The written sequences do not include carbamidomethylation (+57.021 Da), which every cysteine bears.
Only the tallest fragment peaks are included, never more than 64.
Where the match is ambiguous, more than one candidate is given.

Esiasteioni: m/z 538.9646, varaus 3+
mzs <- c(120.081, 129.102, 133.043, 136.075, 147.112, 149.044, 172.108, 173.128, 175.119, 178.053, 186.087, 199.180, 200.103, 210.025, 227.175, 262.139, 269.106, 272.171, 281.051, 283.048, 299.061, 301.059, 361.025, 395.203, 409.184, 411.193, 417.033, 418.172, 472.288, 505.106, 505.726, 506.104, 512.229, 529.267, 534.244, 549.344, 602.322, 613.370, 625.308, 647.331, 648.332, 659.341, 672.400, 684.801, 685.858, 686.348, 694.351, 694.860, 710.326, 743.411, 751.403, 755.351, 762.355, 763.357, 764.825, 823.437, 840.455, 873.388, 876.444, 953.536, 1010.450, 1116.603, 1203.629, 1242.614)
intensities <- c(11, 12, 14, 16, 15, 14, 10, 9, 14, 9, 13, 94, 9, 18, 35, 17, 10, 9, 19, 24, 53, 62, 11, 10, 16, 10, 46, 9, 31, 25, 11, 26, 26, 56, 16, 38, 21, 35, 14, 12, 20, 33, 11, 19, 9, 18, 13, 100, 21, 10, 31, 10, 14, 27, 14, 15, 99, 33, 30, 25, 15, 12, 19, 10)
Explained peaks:
y1 +K	147.112
y2 +D	262.139
y8	953.536
y9 +Y	1116.603
y10 +S	1203.629
y10 2+	602.322
y11 2+ +N	659.341
y12 2+ +A	694.860
y13 2+ +L	751.403
b2 +LL	227.175
y1-H2O	129.102
y12-H2O 2+	685.858
y12-NH3 2+	686.348
b7-H2O	743.411
b8-H2O	840.455
a2	199.180
Y immonium	136.075
Match: LLANSYVPRPEIDK
Reliability: secure
Other contenders: none close
Chemical formula: C73H119N19O22 | Bond coverage: 8 of 13 | Observed mass: 1613.872 Da | Residues whose order the peaks leave open: V7-I12

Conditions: Protein digestion was performed with trypsin. Instrument = LTQ Orbitrap Elite; fragmentation = HCD.